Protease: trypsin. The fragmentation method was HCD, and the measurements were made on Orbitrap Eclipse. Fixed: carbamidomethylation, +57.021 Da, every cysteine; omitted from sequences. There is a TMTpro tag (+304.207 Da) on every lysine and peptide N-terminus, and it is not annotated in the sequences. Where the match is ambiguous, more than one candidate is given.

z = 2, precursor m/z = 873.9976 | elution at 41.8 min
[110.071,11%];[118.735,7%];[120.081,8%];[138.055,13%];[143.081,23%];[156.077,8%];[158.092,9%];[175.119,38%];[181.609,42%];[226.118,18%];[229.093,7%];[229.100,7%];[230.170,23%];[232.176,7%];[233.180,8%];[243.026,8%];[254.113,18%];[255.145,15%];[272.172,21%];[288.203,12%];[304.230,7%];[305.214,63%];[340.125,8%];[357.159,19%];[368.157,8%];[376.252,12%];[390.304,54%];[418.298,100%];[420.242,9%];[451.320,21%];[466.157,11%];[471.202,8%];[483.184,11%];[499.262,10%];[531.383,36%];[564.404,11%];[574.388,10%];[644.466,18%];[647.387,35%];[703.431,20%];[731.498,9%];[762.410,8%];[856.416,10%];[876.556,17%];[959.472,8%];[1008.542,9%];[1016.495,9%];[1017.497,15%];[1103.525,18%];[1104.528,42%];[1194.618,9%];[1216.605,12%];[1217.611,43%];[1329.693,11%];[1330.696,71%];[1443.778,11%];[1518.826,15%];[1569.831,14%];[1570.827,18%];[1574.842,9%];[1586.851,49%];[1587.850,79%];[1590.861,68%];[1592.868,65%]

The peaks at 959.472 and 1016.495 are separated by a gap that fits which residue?
The spacing comes out at 57.023. That corresponds to glycine (G), residue mass 57.021.

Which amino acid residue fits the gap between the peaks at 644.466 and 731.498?
The spacing comes out at 87.032. That corresponds to serine (S), residue mass 87.032.

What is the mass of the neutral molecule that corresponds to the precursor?
The expression (m/z − 1.00728) × 2 evaluates to 1745.981 Da.

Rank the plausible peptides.
- IILSGSPMQNNLR (99%)

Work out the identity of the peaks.
- 175.119: y1
- 288.203: y2
- 959.472: y8
- 1016.495: y9
- 1103.525: y10
- 1216.605: y11
- 1329.693: y12
- 418.298: b1
- 531.383: b2
- 644.466: b3
- 731.498: b4
- 158.092: y1-NH3
- 499.262: y4-NH3
- 390.304: a1
- 357.159: internal PMQ
- 471.202: internal PMQN
- 305.214: cleaved tag

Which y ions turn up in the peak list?
y1, y2, y8, y9, y10, y11 and y12.